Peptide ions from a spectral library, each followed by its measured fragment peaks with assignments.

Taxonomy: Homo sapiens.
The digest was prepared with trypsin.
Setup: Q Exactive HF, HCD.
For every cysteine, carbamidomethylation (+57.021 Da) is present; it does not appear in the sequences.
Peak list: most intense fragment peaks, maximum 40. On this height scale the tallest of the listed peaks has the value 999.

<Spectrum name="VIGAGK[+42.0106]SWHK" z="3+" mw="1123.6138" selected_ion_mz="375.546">
<mz_values>204.135 213.159 214.379 214.400 228.135 266.161 284.171 287.006 299.172 315.165 324.144 357.067 359.066 364.198 383.704 392.708 411.177 428.226 439.220 456.739 469.749 470.251 513.272 539.270 557.283 584.485 638.301 656.314 727.394 738.364 766.383 784.409 912.465</mz_values>
<intensity_values>111 201 228 127 158 432 790 262 129 161 171 700 221 185 173 660 295 311 241 949 87 171 166 118 902 109 218 131 230 122 125 999 397</intensity_values>
<ann>"" "b2" "" "" "int GK[+42.0106]" "y2-H2O" "y2" "" "int AGK[+42.0106]" "int GK[+42.0106]S" "int WH" "" "" "y5^2" "y6-H2O^2" "y6^2" "int SWH" "y7^2" "" "y8^2" "" "y3" "" "y4-H2O" "y4" "" "" "" "y5" "" "" "y6" "y8"</ann>
</Spectrum>
Estimated probability: 99%